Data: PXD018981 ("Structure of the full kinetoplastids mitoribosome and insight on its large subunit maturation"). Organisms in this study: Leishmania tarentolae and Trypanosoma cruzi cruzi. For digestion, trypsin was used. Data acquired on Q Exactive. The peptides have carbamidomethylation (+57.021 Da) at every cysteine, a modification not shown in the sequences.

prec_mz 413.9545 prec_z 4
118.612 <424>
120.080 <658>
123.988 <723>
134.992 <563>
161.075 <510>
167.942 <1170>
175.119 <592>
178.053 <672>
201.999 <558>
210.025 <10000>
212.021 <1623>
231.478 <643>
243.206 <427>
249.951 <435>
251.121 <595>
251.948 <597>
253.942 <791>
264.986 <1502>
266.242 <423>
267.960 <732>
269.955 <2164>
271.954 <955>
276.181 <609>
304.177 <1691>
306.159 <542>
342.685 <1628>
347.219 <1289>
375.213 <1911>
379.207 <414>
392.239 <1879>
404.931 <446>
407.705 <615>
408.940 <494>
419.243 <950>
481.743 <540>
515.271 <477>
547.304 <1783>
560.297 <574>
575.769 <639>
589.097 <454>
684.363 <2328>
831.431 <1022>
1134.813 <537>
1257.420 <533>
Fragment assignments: 120.080 [Imm-F], 175.119 [y1], 276.181 [a2], 304.177 [b2], 306.159 [y2], 342.685 [y5²⁺], 347.219 [a3], 375.213 [b3], 379.207 [internal HQL], 407.705 [y6-NH3²⁺], 419.243 [y3], 481.743 [y7²⁺], 547.304 [y4], 560.297 [b5], 575.769 [y9²⁺], 684.363 [y5], 831.431 [y6]
Peptide: RFAQGMMFHQLMR [0.99]
Modified residues: none; Calculated mass: 1651.7898 Da; Error: -0.5 ppm; Explained intensity: 37%; Bond coverage: 11 of 12; From protein: Uncharacterized protein (C3747_55g196c, A0A2V2WU19); Protein positions: 8-20; Organism: Trypanosoma cruzi; Neutral mass: 1651.789 Da; Residues the ladder does not order: R1-F2